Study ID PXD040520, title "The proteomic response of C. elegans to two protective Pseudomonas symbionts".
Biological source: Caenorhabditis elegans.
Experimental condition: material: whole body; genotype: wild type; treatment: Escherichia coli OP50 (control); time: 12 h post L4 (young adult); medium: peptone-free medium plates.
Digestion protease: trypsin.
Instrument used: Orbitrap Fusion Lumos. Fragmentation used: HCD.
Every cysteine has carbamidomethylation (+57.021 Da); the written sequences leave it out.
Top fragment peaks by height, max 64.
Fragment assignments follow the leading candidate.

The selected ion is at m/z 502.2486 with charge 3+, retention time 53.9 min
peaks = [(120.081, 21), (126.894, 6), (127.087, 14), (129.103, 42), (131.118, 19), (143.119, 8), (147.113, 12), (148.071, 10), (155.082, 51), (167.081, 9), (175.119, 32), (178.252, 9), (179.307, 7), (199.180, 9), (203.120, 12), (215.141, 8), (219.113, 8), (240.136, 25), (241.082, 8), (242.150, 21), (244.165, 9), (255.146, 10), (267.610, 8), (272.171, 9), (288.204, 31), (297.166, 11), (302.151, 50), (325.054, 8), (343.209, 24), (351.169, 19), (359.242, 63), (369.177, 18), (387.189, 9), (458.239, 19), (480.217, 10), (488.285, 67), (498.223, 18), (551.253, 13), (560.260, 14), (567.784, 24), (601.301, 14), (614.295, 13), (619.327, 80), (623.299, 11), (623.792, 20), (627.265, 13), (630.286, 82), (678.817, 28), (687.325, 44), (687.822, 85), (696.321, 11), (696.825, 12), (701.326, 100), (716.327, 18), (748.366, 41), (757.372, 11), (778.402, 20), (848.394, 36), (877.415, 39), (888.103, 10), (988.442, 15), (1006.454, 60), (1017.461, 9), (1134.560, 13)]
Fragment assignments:
m/z 687.82: y_11-NH3²⁺
m/z 619.33: y_5
m/z 488.29: y_4
m/z 359.24: y_3
m/z 1006.45: y_8
m/z 687.33: y_11-H2O²⁺
m/z 748.37: y_6
m/z 877.42: y_7
m/z 175.12: y_1
m/z 288.20: y_2
m/z 567.78: y_9²⁺
m/z 242.15: b_2
m/z 623.79: y_10-NH3²⁺
m/z 369.18: internal EKE-H2O
m/z 988.44: y_8-H2O
m/z 1134.56: y_9
m/z 696.83: y_11²⁺ M+1
m/z 757.37: b_6
m/z 696.32: y_11²⁺
m/z 623.30: y_10-H2O²⁺
m/z 1017.46: b_8
m/z 387.19: internal EKE
Possible sequences:
1) LQEKEEEMEALR (secure)
Mods: none
Chemical formula: C62H105N17O24S
Monoisotopic mass: 1503.7239 Da
From protein: Paramyosin (unc-15, P10567)
Organism: Caenorhabditis elegans
Neutral mass: 1503.724 Da